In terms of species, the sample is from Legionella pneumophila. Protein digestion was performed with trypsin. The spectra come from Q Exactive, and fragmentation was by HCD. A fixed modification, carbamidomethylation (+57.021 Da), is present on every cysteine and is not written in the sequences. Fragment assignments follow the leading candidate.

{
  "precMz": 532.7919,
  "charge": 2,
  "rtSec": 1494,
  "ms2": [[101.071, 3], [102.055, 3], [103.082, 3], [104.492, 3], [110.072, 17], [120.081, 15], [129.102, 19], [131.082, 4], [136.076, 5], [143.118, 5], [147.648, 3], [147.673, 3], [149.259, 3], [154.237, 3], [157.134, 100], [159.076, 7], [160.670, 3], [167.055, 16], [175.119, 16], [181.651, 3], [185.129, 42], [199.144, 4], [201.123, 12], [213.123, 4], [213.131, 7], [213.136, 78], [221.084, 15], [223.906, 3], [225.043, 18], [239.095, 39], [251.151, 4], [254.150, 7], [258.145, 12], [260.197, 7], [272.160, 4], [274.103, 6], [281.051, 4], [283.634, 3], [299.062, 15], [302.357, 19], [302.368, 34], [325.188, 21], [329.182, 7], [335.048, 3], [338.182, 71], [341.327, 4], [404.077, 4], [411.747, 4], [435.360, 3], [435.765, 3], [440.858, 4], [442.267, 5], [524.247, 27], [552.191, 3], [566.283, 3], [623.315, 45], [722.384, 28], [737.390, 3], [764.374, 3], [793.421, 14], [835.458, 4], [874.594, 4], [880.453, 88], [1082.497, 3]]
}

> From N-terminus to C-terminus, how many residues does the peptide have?
The peptide is 10 residues long.

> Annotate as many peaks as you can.
131.08 [internal SA-CO], 136.08 [immonium Y], 157.13 [a2], 159.08 [internal SA], 175.12 [y1], 185.13 [b2], 199.14 [internal VV], 201.12 [internal IS], 254.15 [b3-H2O], 258.15 [internal SAV], 272.16 [b3], 325.19 [b4-H2O], 338.18 [y2], 442.27 [b5], 524.25 [y4], 623.32 [y5], 722.38 [y6], 793.42 [y7], 880.45 [y8]

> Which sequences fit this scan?
AISAVVADYR (confident)

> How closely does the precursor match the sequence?
Against the calculated m/z of 532.7904, the error is +2.9 ppm.

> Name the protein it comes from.
Large ribosomal subunit protein uL10 (rplJ, Q5ZYQ2), residues 22 to 31.

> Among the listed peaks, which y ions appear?
y1, y2, y4, y5, y6, y7 and y8.